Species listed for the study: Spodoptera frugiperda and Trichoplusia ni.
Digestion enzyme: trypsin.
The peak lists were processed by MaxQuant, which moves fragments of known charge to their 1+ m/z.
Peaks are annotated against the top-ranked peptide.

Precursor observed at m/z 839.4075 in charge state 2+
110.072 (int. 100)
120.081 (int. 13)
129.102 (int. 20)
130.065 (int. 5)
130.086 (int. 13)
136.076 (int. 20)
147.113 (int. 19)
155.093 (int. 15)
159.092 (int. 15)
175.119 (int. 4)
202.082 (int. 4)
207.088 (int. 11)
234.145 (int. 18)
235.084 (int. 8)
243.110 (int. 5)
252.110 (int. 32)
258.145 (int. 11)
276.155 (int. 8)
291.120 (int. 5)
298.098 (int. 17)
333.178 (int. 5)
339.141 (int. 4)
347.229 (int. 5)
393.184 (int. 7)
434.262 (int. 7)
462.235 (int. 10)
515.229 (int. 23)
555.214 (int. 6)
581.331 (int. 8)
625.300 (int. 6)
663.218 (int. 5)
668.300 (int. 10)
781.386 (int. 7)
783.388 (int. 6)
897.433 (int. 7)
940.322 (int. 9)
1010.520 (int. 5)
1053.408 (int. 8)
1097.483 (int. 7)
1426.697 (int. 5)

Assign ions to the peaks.
147.11: y1
234.15: y2
347.23: y3
434.26: y4
581.33: y5
783.39: y7
897.43: y8
1010.52: y9
1426.70: y13
252.11: b2
339.14: b3
555.21: b5
668.30: b6
781.39: b7
1097.48: b10
129.10: y1-H2O
130.09: y1-NH3
235.08: b2-NH3
202.08: internal NS
110.07: immonium H
120.08: immonium F

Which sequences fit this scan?
HNSSELLNSDFSLSK [confident]

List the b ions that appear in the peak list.
b2, b3, b5, b6, b7 and b10.